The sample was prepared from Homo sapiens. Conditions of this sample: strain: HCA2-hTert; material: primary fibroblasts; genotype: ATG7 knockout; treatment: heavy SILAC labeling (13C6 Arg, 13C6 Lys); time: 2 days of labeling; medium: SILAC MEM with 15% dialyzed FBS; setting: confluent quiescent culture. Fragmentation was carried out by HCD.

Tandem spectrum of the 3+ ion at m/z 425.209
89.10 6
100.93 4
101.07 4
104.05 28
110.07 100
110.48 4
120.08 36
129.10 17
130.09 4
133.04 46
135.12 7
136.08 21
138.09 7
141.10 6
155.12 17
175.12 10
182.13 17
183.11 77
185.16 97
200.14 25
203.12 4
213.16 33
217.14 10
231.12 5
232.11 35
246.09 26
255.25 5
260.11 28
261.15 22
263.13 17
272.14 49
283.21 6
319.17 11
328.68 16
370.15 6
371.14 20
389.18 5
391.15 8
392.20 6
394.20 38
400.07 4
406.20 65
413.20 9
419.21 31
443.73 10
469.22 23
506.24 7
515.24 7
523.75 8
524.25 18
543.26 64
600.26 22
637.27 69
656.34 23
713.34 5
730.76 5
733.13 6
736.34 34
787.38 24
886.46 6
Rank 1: QVC[Carbamidomethyl]VMIHSGSR, probability 99%
Modified residues: carbamidomethylation on C3
Chemical formula: C51H88N18O16S2
Taxon: Homo sapiens
Observed mass: 1272.605 Da
Marked peaks:
175.12: y1
319.17: y3
406.20: y4
543.26: y5
272.14: y5++
656.34: y6
328.68: y6++
787.38: y7
394.20: y7++
886.46: y8
443.73: y8++
523.75: y9++
389.18: y4-NH3
263.13: y5-H2O++
370.15: b3-H2O
371.14: b3-NH3
469.22: b4-H2O
600.26: b5-H2O
713.34: b6-H2O
101.07: a1
200.14: a2
419.21: parent-H2O+++
203.12: internal VM-CO
231.12: internal VM
232.11: internal VC[Carbamidomethyl]-CO
260.11: internal VC[Carbamidomethyl]
391.15: internal C[Carbamidomethyl]VM
104.05: M immonium
110.07: H immonium
133.04: C(cam) immonium